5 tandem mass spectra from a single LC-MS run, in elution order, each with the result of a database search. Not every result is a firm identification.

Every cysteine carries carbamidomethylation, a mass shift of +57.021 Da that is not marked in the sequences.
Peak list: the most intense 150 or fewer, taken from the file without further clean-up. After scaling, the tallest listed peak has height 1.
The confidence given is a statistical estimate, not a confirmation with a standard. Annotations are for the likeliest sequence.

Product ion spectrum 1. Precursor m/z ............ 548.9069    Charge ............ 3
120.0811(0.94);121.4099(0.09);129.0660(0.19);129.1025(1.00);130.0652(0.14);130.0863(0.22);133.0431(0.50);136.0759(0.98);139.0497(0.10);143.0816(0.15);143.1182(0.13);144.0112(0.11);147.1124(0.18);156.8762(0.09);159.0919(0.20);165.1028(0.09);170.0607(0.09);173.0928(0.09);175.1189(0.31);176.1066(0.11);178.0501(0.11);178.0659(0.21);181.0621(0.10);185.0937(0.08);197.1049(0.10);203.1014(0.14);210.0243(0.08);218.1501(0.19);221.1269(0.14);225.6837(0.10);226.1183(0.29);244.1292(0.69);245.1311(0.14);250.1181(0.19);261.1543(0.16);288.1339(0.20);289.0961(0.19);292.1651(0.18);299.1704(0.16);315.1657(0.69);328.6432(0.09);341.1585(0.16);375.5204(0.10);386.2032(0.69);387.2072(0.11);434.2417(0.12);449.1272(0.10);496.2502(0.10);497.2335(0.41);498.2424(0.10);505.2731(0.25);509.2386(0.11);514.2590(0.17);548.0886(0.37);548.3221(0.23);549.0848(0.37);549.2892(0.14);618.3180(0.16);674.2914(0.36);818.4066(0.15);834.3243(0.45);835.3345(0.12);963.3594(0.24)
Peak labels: {"120.0811": "immonium F", "129.1025": "y(1)-H2O", "130.0863": "y(1)-NH3", "133.0431": "immonium C(cam)", "136.0759": "immonium Y", "143.0816": "internal AA", "147.1124": "y(1)", "185.0937": "y(4)-NH3++", "226.1183": "y(2)-H2O", "244.1292": "y(2)", "245.1311": "y(2) isotope", "289.0961": "internal CQ", "292.1651": "b(2)", "315.1657": "y(3)", "328.6432": "y(6)-H2O++", "386.2032": "y(4)", "387.2072": "y(4) isotope", "434.2417": "b(4)", "449.1272": "internal CCQ", "496.2502": "y(5)-H2O", "497.2335": "y(5)-NH3", "514.2590": "y(5)", "674.2914": "y(6)", "834.3243": "y(7)", "835.3345": "y(7) isotope", "963.3594": "y(8)"}
Top hit: YKAAFTECCQAAD(-18.01)K, 0.90
Mods: dehydration on D13
Mass error: -5.1 ppm
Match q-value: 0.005

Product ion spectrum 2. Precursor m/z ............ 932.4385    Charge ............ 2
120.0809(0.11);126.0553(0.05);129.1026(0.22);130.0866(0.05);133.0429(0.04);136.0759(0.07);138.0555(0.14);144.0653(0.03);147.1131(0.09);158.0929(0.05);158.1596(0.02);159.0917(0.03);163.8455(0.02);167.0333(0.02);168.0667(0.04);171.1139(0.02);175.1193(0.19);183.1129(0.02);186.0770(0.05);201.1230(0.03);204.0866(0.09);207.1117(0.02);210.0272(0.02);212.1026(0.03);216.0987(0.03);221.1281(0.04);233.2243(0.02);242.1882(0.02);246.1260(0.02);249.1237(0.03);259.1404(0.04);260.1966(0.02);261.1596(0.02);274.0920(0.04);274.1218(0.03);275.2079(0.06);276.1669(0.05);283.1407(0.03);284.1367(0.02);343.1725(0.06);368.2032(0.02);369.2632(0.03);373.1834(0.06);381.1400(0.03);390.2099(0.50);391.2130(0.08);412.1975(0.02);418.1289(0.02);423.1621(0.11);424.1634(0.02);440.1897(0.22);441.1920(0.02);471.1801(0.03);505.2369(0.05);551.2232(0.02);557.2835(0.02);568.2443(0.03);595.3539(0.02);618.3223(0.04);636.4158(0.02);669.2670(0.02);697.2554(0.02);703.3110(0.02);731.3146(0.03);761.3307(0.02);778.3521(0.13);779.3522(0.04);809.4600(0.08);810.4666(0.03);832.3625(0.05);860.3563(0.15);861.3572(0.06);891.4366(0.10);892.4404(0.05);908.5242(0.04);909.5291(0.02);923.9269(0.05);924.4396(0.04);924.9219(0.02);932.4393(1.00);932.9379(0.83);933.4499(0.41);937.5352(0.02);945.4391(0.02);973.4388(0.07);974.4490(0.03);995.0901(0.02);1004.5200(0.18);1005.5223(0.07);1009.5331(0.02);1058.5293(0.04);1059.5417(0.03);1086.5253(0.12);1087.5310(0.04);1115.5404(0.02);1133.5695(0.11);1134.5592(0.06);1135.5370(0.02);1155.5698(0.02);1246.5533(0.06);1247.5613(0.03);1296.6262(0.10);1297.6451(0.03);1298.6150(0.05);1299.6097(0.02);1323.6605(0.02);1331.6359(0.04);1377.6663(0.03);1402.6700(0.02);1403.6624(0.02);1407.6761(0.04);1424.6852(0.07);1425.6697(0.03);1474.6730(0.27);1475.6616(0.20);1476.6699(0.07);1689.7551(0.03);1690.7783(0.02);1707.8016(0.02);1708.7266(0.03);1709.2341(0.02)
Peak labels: {"133.0429": "immonium C(cam)", "136.0759": "immonium Y", "158.0929": "y(1)-NH3", "175.1193": "y(1)", "216.0987": "internal NT", "246.1260": "internal LC-CO", "259.1404": "y(2)-NH3", "274.1218": "internal LC", "276.1669": "y(2)", "343.1725": "b(3)", "373.1834": "y(3)-NH3", "390.2099": "y(3)", "391.2130": "y(3) isotope", "412.1975": "a(4)", "423.1621": "b(4)-NH3", "424.1634": "b(4)-NH3 isotope", "440.1897": "b(4)", "441.1920": "b(4) isotope", "505.2369": "y(4)", "551.2232": "b(5)-NH3", "568.2443": "b(5)", "618.3223": "y(5)", "731.3146": "b(6)", "761.3307": "y(6)-NH3", "778.3521": "y(6)", "779.3522": "y(6) isotope", "832.3625": "a(7)", "860.3563": "b(7)", "861.3572": "b(7) isotope", "891.4366": "y(7)", "892.4404": "y(7) isotope", "923.9269": "parent-NH3++", "932.4393": "parent++", "932.9379": "parent++ isotope", "945.4391": "a(8)", "973.4388": "b(8)", "974.4490": "b(8) isotope", "1004.5200": "y(8)", "1005.5223": "y(8) isotope", "1058.5293": "a(9)", "1059.5417": "a(9) isotope", "1086.5253": "b(9)", "1087.5310": "b(9) isotope", "1133.5695": "y(9)", "1246.5533": "b(10)", "1247.5613": "b(10) isotope", "1296.6262": "y(10)", "1424.6852": "y(11)", "1474.6730": "b(12)", "1689.7551": "b(14)"}
Top hit: ADRD(-18.01)QYELLCLDNTR, 0.80 / AD(-18.01)RDQYELLCLDNTR, 0.05

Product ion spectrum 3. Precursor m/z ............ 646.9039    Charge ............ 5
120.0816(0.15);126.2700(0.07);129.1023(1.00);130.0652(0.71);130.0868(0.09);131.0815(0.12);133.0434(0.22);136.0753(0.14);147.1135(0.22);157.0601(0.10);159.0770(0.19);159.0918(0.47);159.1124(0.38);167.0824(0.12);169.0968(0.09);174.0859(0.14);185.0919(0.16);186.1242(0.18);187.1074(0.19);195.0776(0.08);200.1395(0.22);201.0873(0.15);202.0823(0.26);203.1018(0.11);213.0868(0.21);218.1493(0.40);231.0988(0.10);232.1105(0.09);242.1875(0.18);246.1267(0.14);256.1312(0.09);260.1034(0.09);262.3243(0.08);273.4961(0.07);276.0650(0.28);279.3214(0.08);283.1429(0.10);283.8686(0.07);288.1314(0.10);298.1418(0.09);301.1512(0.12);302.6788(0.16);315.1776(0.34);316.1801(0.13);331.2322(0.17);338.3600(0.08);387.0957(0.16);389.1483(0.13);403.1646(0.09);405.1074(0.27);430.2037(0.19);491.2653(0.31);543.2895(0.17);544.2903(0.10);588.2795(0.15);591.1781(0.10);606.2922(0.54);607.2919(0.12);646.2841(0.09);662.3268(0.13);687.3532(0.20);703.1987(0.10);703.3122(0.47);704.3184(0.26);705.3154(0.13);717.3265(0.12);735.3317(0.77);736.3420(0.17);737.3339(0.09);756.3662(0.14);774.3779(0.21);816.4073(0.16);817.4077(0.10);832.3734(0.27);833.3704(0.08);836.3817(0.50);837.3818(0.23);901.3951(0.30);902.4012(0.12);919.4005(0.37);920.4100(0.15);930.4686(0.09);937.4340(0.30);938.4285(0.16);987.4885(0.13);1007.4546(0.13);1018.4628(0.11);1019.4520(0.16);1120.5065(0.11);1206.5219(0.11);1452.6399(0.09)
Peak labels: {"129.1023": "y(1)-H2O", "130.0868": "y(1)-NH3", "133.0434": "immonium C(cam)", "147.1135": "y(1)", "159.0918": "immonium W", "200.1395": "y(2)-H2O", "218.1493": "y(2)", "242.1875": "b(2)", "283.1429": "internal SVN-H2O", "301.1512": "internal SVN", "331.2322": "y(3)", "387.0957": "internal CDE-H2O", "389.1483": "internal ECV", "403.1646": "internal EWS", "405.1074": "internal CDE", "491.2653": "y(4)", "588.2795": "y(5)-H2O", "606.2922": "y(5)", "607.2919": "y(5) isotope", "717.3265": "y(6)-H2O", "735.3317": "y(6)", "832.3734": "b(6)", "833.3704": "b(6) isotope", "836.3817": "y(7)", "837.3818": "y(7) isotope", "901.3951": "b(7)-H2O", "902.4012": "b(7)-H2O isotope", "919.4005": "b(7)", "920.4100": "b(7) isotope", "937.4340": "y(8)", "1018.4628": "b(8)", "1206.5219": "y(11)-H2O"}
Top hit: LKCDEWSVNSVGKIECVSAETTEDCIAK picked at isotope +2, 0.90
Mods: only the fixed ones
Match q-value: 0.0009

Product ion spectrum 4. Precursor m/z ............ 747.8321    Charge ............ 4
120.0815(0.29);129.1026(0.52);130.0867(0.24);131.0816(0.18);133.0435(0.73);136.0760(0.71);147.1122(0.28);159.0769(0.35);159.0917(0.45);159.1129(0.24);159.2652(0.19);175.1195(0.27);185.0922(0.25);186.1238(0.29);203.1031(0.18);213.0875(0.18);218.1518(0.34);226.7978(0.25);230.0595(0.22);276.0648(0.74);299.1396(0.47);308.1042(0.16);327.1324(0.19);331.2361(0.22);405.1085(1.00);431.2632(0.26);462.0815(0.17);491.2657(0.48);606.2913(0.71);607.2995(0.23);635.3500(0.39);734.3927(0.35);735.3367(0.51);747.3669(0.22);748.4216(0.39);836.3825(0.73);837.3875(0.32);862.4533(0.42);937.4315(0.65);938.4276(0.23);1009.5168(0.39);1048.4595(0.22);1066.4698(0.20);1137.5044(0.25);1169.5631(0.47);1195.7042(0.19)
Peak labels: {"129.1026": "y(1)-H2O", "130.0867": "y(1)-NH3", "131.0816": "internal SA-CO", "133.0435": "a(1)", "147.1122": "y(1)", "159.0769": "internal SA", "159.0917": "immonium W", "185.0922": "internal TT-H2O", "186.1238": "internal GK", "203.1031": "internal TT", "218.1518": "y(2)", "276.0648": "b(2)", "331.2361": "y(3)", "405.1085": "b(3)", "491.2657": "y(4)", "606.2913": "y(5)", "607.2995": "y(5) isotope", "735.3367": "y(6)", "836.3825": "y(7)", "837.3875": "y(7) isotope", "937.4315": "y(8)", "938.4276": "y(8) isotope", "1048.4595": "y(9)-H2O", "1066.4698": "y(9)", "1137.5044": "y(10)"}
Top hit: CDEWSVNSVGKIECVSAETTEDCIAK picked at isotope +1, 0.90
Mods: only the fixed ones
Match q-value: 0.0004

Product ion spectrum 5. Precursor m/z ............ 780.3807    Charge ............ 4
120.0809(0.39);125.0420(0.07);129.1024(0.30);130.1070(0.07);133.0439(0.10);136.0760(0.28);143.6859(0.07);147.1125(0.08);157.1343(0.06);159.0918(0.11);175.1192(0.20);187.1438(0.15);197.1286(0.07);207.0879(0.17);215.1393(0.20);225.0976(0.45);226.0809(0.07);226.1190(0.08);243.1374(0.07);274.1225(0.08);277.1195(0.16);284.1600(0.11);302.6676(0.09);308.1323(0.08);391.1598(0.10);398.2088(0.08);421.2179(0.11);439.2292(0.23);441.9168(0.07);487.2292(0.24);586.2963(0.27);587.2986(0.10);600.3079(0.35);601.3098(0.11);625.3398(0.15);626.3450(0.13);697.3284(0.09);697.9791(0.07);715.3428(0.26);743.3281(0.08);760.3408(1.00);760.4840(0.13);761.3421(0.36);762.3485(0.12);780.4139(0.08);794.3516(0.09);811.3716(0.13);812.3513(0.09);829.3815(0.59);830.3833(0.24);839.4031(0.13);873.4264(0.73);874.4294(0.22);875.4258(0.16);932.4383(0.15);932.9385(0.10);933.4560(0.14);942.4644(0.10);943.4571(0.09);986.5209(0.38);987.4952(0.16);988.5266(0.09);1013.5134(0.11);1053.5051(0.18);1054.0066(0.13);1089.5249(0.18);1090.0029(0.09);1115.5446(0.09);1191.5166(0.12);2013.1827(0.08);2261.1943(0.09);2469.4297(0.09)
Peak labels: {"120.0809": "immonium F", "133.0439": "immonium C(cam)", "136.0760": "immonium Y", "175.1192": "y(1)", "187.1438": "internal TI-CO", "197.1286": "internal TI-H2O", "207.0879": "b(2)-H2O", "215.1393": "internal TI", "225.0976": "b(2)", "274.1225": "internal LC", "277.1195": "internal FE", "308.1323": "b(3)-H2O", "391.1598": "internal FEN", "421.2179": "b(4)-H2O", "439.2292": "b(4)", "487.2292": "y(4)", "586.2963": "b(5)", "587.2986": "b(5) isotope", "600.3079": "y(5)", "601.3098": "y(5) isotope", "697.3284": "b(6)-H2O", "715.3428": "b(6)", "760.3408": "y(6)", "761.3421": "y(6) isotope", "762.3485": "y(6) 2nd isotope", "811.3716": "b(7)-H2O", "812.3513": "b(7)-NH3", "829.3815": "b(7)", "830.3833": "b(7) isotope", "839.4031": "y(13)++", "873.4264": "y(7)", "874.4294": "y(7) isotope", "875.4258": "y(7) 2nd isotope", "932.4383": "y(15)++", "932.9385": "y(15)++ isotope", "942.4644": "b(8)", "986.5209": "y(8)", "987.4952": "y(16)-H2O++", "1013.5134": "b(9)", "1053.5051": "y(17)++", "1054.0066": "y(17)++ isotope", "1115.5446": "y(9)"}
Top hit: HSTIFENLANKADRDQYELLCLD(-18.01)NTR, 0.60 / HSTIFENLANKADRDQYELLCLDNT(-18.01)R, 0.30

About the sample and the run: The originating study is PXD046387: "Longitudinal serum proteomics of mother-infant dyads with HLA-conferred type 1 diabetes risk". This one is from Homo sapiens. Serum proteomes were profiled longitudinally in mother-infant dyads with HLA-conferred type 1 diabetes susceptibility, where infants were weaned to extensively hydrolyzed or regular infant formula. Maternal samples were taken in pregnancy, at delivery and postpartum, and infant samples from cord blood onward, to study feeding effects, dyad correlations and perinatal and age-related changes. Recorded for this sample: material: serum; clinical group: HLA-conferred type 1 diabetes risk; time: time of delivery. Proteolytic enzyme: trypsin. These are HCD spectra acquired on Q Exactive HF.